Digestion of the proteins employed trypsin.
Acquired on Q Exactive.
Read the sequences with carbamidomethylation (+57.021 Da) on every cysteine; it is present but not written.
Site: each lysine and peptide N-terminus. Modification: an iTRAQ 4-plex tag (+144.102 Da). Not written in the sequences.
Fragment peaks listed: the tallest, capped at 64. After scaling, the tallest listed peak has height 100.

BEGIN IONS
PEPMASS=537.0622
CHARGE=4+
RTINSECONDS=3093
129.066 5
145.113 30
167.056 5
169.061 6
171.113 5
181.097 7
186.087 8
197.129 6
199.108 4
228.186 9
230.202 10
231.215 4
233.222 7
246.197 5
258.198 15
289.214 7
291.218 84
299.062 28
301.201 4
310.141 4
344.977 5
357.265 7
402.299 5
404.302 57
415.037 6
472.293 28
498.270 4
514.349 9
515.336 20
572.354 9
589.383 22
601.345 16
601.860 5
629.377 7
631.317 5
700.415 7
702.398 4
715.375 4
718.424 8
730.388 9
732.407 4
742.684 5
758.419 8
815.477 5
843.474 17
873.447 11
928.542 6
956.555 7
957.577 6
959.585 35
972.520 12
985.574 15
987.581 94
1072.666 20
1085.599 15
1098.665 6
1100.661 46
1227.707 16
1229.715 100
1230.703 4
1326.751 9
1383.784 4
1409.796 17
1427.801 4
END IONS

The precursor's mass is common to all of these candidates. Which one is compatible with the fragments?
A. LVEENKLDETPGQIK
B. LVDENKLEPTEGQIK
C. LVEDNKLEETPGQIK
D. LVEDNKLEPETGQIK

B = LVDENKLEPTEGQIK.

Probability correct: 90%
Annotation: int. PT-CO (171.113), int. PT-H2O (181.097), int. GQ (186.087), int. PT (199.108), a1 (230.202), b1 (258.198), y1 (291.218), b2 (357.265), y2 (404.302), b3 (472.293), y3-H2O (514.349), y3-NH3 (515.336), y4-NH3 (572.354), y4 (589.383), b4 (601.345), int. ENKL (629.377), int. DENK (631.317), y5-H2O (700.415), b5 (715.375), y5 (718.424), a6 (959.585), b6 (987.581), a7 (1072.666), b7 (1100.661), b8 (1229.715), b9 (1326.751), b10-H2O (1409.796), b10 (1427.801)